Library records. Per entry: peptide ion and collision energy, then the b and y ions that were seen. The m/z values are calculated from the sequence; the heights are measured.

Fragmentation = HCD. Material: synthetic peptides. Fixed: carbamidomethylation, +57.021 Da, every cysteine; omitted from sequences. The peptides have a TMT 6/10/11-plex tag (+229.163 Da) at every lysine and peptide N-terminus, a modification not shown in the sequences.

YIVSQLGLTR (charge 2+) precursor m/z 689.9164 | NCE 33
175.119=61 [y1+]
276.167=13 [y2+]
393.234=100 [b1+]
446.272=13 [y4+]
506.318=69 [b2+]
559.356=9 [y5+]
605.386=53 [b3+]
687.415=8 [y6+]
692.418=18 [b4+]
774.447=48 [y7+]
820.477=50 [b5+]
873.515=78 [y8+]
933.561=31 [b6+]
986.599=85 [y9+]
990.582=50 [b7+]
1103.666=18 [b8+]
1204.714=24 [b9+]

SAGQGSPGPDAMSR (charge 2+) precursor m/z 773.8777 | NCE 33
175.119=14 [y1+]
262.151=5 [y2+]
317.202=18 [b1+]
388.239=12 [b2+]
445.261=10 [b3+]
464.229=100 [y4+]
573.319=20 [b4+]
630.341=11 [b5+]
717.373=54 [b6+]
830.383=29 [y8+]
871.447=9 [b8+]
917.415=7 [y9+]
974.436=13 [y10+]
1083.527=46 [b10+]
1154.564=5 [b11+]
1159.516=16 [y12+]
1230.553=14 [y13+]
1372.636=6 [b13+]

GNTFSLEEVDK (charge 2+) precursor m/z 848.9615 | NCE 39
287.192=13 [b1+]
376.276=94 [y1+]
401.235=20 [b2+]
491.303=22 [y2+]
502.282=26 [b3+]
590.371=18 [y3+]
649.351=22 [b4+]
719.414=17 [y4+]
736.383=29 [b5+]
848.456=23 [y5+]
849.467=100 [b6+]
961.540=9 [y6+]
978.509=24 [b7+]
1048.572=12 [y7+]
1107.552=23 [b8+]
1195.641=7 [y8+]
1206.620=7 [b9+]
1296.688=2 [y9+]
1321.647=21 [b10+]
1410.731=2 [y10+]

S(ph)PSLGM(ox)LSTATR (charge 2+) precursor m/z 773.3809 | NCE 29
175.119=15 [y1+]
276.167=2 [y2+]
347.204=5 [y3+]
397.169=100 [b1+]
448.251=4 [y4+]
535.283=5 [y5+]
575.300=2 [y11++]
648.367=7 [y6+]
694.337=4 [b4+]
751.359=4 [b5+]
852.424=9 [y8+]
898.394=3 [b6+]
965.508=2 [y9+]
1011.478=2 [b7+]
1149.593=34 [y11+]

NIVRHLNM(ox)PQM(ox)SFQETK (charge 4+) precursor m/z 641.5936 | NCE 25
376.276=50 [y1+]
477.323=75 [y2+]
532.616=25 [b11+++]
561.627=25 [b12+++]
606.366=100 [y3+]
612.348=25 [b8++]
653.336=25 [b14+++]
724.903=25 [b10++]
734.425=100 [y4+]
841.937=25 [b12++]
915.471=50 [b13++]